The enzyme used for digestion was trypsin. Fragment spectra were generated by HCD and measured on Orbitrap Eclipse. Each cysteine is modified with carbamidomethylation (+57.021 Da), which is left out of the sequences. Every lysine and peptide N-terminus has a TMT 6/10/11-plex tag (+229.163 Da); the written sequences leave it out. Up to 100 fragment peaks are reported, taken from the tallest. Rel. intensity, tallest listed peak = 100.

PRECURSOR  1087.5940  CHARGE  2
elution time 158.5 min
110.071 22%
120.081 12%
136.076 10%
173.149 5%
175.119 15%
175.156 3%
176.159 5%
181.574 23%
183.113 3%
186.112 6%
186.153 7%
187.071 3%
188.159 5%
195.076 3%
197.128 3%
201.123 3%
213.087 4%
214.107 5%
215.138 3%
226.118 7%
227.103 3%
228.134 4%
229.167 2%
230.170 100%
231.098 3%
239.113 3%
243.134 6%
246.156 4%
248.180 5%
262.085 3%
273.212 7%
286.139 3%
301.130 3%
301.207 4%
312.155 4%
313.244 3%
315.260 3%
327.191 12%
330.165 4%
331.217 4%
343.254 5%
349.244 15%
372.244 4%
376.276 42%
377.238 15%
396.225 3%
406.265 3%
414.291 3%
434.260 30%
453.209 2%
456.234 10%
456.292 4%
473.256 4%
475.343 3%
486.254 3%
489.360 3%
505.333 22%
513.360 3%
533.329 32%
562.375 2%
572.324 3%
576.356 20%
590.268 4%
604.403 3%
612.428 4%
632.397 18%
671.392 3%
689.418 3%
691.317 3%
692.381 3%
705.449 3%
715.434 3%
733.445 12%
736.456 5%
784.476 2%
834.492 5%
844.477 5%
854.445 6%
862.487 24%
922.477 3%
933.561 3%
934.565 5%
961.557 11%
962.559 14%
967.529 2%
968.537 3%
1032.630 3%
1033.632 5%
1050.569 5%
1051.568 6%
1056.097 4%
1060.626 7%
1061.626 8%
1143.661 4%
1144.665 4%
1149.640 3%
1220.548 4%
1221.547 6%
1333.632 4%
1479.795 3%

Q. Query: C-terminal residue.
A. K, that is, lysine.

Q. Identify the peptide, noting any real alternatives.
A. FGVVTEVVM(ox)IYDAEK - 99%

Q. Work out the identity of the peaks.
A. 376.276 [y1] | 576.356 [y3] | 854.445 [y5] | 967.529 [y6] | 377.238 [b1] | 434.260 [b2] | 533.329 [b3] | 632.397 [b4] | 733.445 [b5] | 862.487 [b6] | 961.557 [b7] | 1060.626 [b8] | 1050.569 [y7-CH4SO] | 1149.640 [y8-CH4SO] | 715.434 [b5-H2O] | 844.477 [b6-H2O] | 1143.661 [b9-CH4SO] | 349.244 [a1] | 406.265 [a2] | 505.333 [a3] | 604.403 [a4] | 705.449 [a5] | 834.492 [a6] | 933.561 [a7] | 1032.630 [a8] | 312.155 [int(VTE-H2O)] | 330.165 [int(VTE)] | 120.081 [F immonium] | 136.076 [Y immonium] | 230.170 [cleaved tag] | 968.537 [y6 iso1] | 1051.568 [y7-CH4SO iso1] | 1061.626 [b8 iso1] | 1144.665 [b9-CH4SO iso1]

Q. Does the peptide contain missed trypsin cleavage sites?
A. Zero.

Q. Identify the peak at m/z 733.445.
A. Ion: b5. m/z: 733.445. Corresponds to the first 5 residues (FGVVT), charge 1+.